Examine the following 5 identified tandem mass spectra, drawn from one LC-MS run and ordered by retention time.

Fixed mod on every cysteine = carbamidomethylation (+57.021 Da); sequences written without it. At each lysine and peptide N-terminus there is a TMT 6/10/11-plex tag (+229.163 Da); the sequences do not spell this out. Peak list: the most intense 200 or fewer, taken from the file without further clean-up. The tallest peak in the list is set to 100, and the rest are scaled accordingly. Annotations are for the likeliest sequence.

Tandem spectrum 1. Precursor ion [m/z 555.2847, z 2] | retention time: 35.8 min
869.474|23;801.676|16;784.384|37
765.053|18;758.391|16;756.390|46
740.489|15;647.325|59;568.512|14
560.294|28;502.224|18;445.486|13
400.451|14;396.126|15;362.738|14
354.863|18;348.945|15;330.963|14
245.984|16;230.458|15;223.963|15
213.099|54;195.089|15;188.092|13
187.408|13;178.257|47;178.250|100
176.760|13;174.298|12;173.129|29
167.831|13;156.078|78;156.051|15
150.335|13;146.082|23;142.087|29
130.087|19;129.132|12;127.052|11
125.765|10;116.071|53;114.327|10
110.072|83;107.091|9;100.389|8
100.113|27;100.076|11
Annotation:
mz,ion
110.072,imm(H)
129.132,reporter
156.078,y1
195.089,y2-H2O
213.099,y2
560.294,b3
647.325,b4
756.390,a5
784.384,b5
ID: NSESHLGH
Assignment confidence: 99%
Other possibilities: none

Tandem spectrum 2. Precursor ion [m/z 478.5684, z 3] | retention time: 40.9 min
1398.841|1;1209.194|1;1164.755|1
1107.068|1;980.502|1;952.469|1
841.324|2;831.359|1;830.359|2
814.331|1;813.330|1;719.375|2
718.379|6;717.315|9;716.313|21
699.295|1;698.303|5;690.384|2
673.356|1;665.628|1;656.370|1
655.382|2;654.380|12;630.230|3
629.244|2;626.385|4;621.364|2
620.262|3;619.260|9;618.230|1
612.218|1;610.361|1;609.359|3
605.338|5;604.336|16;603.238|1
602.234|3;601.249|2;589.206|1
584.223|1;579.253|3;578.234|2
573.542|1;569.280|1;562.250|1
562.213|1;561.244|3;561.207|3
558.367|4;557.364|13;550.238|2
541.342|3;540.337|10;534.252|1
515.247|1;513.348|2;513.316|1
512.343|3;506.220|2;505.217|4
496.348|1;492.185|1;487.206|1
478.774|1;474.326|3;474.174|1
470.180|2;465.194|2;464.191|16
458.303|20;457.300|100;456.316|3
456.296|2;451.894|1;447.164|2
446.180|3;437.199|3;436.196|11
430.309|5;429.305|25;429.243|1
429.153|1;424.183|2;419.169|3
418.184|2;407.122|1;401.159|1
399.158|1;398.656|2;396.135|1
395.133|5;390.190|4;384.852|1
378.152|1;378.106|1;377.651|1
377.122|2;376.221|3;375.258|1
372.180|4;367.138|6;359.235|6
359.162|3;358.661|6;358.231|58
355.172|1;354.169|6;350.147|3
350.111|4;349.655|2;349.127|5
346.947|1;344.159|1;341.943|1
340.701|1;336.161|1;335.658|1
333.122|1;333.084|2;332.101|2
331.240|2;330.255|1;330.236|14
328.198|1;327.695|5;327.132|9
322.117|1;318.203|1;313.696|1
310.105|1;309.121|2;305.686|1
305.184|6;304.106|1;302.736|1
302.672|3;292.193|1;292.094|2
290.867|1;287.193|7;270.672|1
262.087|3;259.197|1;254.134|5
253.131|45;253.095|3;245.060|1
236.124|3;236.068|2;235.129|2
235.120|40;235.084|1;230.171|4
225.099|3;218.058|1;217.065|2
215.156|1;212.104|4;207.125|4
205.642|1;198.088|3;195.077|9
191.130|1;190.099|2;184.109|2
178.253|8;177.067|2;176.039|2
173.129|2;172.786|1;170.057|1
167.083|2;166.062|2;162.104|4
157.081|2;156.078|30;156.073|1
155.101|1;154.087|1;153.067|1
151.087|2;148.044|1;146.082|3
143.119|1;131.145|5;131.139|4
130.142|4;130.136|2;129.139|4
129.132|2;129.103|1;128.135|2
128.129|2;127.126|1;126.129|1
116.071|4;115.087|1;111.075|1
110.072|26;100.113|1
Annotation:
mz,ion
110.072,imm(H)
111.075,imm(H) isotope
126.129,reporter
127.126,reporter
128.129,reporter
128.135,reporter
129.132,reporter
129.139,reporter
130.136,reporter
130.142,reporter
131.139,reporter
131.145,reporter
156.078,y1
157.081,y1 isotope
184.109,internal-NP-CO
212.104,internal-NP
225.099,internal-DH-CO
230.171,tag ion
235.120,y2-H2O
236.124,y2-H2O isotope
253.095,internal-DH
253.131,y2
254.134,y2 isotope
259.197,a1
262.087,internal-M[Oxidation]N
287.193,b1
327.132,internal-PND
330.236,a2
331.240,a2 isotope
349.655,y6-H2O^2
350.147,y6-NH3^2
358.231,b2
358.661,y6^2
359.162,y6^2 isotope
359.235,b2 isotope
367.138,internal-NDH
372.180,y3-H2O
390.190,y3
429.305,a3
430.309,a3 isotope
457.300,b3
458.303,b3 isotope
464.191,internal-PNDH
465.194,internal-PNDH isotope
487.206,y4-H2O
505.217,y4
506.220,y4 isotope
540.337,b4-CH4SO
541.342,b4-CH4SO isotope
561.244,internal-PNDHP
562.250,internal-PNDHP isotope
601.249,y5-H2O
602.234,y5-NH3
603.238,y5-NH3 isotope
604.336,b4
605.338,b4 isotope
619.260,y5
620.262,y5 isotope
654.380,b5-CH4SO
655.382,b5-CH4SO isotope
690.384,a5
698.303,y6-H2O
699.295,y6-NH3
716.313,y6
717.315,y6 isotope
718.379,b5
813.330,y7-NH3
814.331,y7-NH3 isotope
830.359,y7
831.359,y7 isotope
980.502,b8-CH4SO
ID: GAVM[Oxidation]NPNDHPH
Assignment confidence: 99%
Other possibilities: none

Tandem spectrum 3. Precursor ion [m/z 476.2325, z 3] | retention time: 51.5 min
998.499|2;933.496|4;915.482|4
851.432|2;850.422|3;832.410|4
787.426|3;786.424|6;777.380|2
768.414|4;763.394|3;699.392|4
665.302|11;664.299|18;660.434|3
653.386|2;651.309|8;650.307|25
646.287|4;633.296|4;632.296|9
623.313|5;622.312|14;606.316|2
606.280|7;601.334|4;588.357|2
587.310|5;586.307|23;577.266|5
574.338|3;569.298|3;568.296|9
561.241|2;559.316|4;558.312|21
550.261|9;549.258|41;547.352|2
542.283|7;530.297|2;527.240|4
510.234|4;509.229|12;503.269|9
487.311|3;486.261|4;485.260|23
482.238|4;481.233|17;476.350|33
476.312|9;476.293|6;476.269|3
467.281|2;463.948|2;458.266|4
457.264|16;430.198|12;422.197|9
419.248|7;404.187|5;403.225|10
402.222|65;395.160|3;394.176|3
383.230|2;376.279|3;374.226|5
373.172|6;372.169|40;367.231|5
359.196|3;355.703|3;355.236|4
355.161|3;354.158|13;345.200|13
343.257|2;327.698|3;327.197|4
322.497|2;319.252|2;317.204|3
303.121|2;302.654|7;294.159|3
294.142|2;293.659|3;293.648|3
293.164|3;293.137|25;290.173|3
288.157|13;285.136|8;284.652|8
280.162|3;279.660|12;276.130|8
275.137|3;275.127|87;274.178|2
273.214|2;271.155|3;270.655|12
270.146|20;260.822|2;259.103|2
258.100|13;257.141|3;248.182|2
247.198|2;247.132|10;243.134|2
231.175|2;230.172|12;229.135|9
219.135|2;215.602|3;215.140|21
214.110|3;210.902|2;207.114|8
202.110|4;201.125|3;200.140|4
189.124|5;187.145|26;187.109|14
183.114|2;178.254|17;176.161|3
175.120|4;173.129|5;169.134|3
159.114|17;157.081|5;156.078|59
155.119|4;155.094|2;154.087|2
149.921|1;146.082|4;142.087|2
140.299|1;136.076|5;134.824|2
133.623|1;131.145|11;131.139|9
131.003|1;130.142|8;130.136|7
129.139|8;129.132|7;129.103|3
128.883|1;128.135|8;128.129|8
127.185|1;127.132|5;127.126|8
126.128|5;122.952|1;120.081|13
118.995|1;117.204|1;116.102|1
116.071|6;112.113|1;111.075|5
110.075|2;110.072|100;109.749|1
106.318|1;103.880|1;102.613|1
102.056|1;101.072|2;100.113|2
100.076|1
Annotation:
mz,ion
110.072,imm(H)
111.075,imm(H) isotope
120.081,imm(F)
126.128,reporter
127.126,reporter
127.132,reporter
128.129,reporter
128.135,reporter
129.132,reporter
129.139,reporter
130.136,reporter
130.142,reporter
131.139,reporter
131.145,reporter
156.078,y1
157.081,y1 isotope
215.602,y3^2
230.172,tag ion
231.175,tag ion isotope
275.127,y2-H2O
276.130,y2-H2O isotope
293.137,y2
317.204,a1
345.200,b1
354.158,internal-SFH-H2O
355.161,internal-SFH-H2O isotope
372.169,internal-SFH
373.172,internal-SFH isotope
374.226,a2
402.222,b2
403.225,b2 isotope
422.197,internal-FHH
430.198,y3
485.260,b3-CH4SO
486.261,b3-CH4SO isotope
509.229,internal-SFHH
510.234,internal-SFHH isotope
549.258,b3
550.261,b3 isotope
577.266,y4
586.307,b4-CH4SO
587.310,b4-CH4SO isotope
622.312,a4
623.313,a4 isotope
632.296,b4-H2O
633.296,b4-H2O isotope
646.287,y5-H2O
650.307,b4
651.309,b4 isotope
664.299,y5
665.302,y5 isotope
699.392,b5-CH4SO
763.394,b5
777.380,y6
786.424,b6-CH4SO
787.426,b6-CH4SO isotope
832.410,b6-H2O
850.422,b6
851.432,b6 isotope
933.496,b7-CH4SO
ID: DGM[Oxidation]TLSFHHH
Assignment confidence: 99%
Other possibilities: none

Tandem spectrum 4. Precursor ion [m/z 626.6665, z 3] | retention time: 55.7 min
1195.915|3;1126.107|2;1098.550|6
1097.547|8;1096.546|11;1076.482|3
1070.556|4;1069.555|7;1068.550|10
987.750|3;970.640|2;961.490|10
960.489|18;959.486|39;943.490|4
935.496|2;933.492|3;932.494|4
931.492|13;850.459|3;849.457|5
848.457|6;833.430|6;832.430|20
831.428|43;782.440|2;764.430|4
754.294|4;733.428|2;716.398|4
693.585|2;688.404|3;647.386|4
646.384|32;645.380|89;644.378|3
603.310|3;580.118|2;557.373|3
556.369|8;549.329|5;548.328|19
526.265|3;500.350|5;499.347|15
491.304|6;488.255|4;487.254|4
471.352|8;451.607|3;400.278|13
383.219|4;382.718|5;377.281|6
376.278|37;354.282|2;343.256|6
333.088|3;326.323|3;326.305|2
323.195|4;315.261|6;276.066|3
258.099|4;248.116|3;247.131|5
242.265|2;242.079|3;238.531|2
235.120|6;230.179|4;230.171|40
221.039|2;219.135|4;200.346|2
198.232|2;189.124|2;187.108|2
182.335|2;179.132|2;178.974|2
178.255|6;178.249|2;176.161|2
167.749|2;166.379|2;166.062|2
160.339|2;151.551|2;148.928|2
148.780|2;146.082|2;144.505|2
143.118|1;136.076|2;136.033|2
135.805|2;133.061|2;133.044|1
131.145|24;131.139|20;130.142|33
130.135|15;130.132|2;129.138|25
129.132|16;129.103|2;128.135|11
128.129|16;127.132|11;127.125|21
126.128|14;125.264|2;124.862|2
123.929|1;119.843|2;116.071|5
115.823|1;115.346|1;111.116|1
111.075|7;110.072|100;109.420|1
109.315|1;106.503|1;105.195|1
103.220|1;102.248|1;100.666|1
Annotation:
mz,ion
110.072,imm(H)
111.075,imm(H) isotope
126.128,reporter
127.125,reporter
127.132,reporter
128.129,reporter
128.135,reporter
129.132,reporter
129.138,reporter
130.132,reporter
130.135,reporter
130.142,reporter
131.139,reporter
131.145,reporter
133.044,imm(C(cam))
230.171,tag ion
235.120,internal-HP
276.066,internal-CD
315.261,a1
323.195,y4^2
333.088,internal-GCD
343.256,b1
376.278,y1
377.281,y1 isotope
382.718,y5-H2O^2
383.219,y5-H2O^2 isotope
400.278,b2
471.352,a3
491.304,y2
499.347,b3
500.350,b3 isotope
548.328,y3
549.329,y3 isotope
556.369,b4
557.373,b4 isotope
645.380,y4
646.384,y4 isotope
647.386,y4 2nd isotope
688.404,a5
716.398,b5
764.430,y5-H2O
782.440,y5
831.428,b6
832.430,b6 isotope
833.430,b6 2nd isotope
931.492,a7
932.494,a7 isotope
933.492,a7 2nd isotope
959.486,b7
960.489,b7 isotope
961.490,b7 2nd isotope
1068.550,a8
1069.555,a8 isotope
1070.556,a8 2nd isotope
1096.546,b8
1097.547,b8 isotope
1098.550,b8 2nd isotope
ID: LGVGCDQHHPGDK
Assignment confidence: 99%
Other possibilities: none

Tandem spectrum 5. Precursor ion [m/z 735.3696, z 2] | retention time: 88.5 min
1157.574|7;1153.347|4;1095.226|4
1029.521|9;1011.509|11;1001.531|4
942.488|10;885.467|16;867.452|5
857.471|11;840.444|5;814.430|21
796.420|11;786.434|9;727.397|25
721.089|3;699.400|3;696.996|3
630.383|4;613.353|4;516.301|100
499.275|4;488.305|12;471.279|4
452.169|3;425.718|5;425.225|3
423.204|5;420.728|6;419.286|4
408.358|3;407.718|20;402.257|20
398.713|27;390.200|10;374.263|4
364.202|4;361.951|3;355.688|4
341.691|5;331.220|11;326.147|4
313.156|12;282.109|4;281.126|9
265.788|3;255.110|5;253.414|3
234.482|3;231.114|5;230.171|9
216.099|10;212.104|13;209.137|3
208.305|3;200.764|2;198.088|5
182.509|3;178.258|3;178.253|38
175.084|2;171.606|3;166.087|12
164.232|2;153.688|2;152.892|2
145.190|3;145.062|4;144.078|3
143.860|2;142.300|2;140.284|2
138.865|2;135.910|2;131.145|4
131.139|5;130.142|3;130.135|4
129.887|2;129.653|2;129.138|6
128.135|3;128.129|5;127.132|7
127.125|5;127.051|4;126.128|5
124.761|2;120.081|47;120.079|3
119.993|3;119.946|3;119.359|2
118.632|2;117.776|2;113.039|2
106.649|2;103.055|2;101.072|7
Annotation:
mz,ion
101.072,imm(Q)
120.081,imm(F)
126.128,reporter
127.051,internal-GS-H2O
127.125,reporter
127.132,reporter
128.129,reporter
128.135,reporter
129.138,reporter
130.135,reporter
130.142,reporter
131.139,reporter
131.145,reporter
145.062,internal-GS
166.087,y1
198.088,internal-SQ-H2O
212.104,internal-NP
216.099,internal-SQ
230.171,tag ion
313.156,y2
326.147,internal-NPN
331.220,b1
374.263,a2
402.257,b2
423.204,y3-H2O
488.305,a3
499.275,b3-NH3
516.301,b3
613.353,b4
699.400,a5
727.397,b5
786.434,a6
796.420,b6-H2O
814.430,b6
857.471,a7
867.452,b7-H2O
885.467,b7
942.488,b8
1001.531,a9
1011.509,b9-H2O
1029.521,b9
1157.574,b10
ID: TANPNSAGSQFF
Assignment confidence: 99%
Other possibilities: none

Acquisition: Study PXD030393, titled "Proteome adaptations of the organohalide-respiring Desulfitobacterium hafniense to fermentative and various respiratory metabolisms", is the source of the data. Sample source (organism): Desulfitobacterium hafniense DCB-2. Conditions of this sample: strain: DCB-2; material: cells; extract: OFF-Gel peptide fraction; fraction: 08. Digest: trypsin. Note that the data were acquired on Orbitrap Fusion Lumos with HCD fragmentation.